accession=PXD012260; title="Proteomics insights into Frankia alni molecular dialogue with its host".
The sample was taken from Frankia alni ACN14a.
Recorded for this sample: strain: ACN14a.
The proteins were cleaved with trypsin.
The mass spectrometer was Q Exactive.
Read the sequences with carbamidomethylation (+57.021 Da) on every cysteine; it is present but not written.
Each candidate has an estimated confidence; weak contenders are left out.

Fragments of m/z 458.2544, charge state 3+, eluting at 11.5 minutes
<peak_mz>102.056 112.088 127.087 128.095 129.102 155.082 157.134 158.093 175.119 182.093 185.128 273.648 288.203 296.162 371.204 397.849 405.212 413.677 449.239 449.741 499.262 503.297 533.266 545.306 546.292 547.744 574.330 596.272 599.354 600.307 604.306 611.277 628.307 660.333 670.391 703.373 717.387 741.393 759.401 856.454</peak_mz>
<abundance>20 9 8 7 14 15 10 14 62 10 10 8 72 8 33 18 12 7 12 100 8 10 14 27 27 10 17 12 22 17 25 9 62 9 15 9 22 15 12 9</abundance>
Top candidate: RIVTEAEAAREK 0.90
PTMs: none | Chemical formula: C57H101N19O20 | Intensity explained: 15% | From protein: Cellulose-binding protein (FRAAL5914, Q0RDD0) | Residues the ladder does not order: R1-E5, A9-K12
Fragment ions:
102.06	imm(E)
112.09	imm(R-NH3)
127.09	b2-NH3^2
129.10	y1-H2O
503.30	y4
574.33	y5
599.35	b5
670.39	b6
703.37	y6
Likely also present: RVDQELR, charge 2, m/z 458.25; its peaks: y1 175.12, y2 288.20, b3 371.20, b4 499.26, y4 545.31, b5 628.31, y5 660.33, b6 741.39, y6 759.40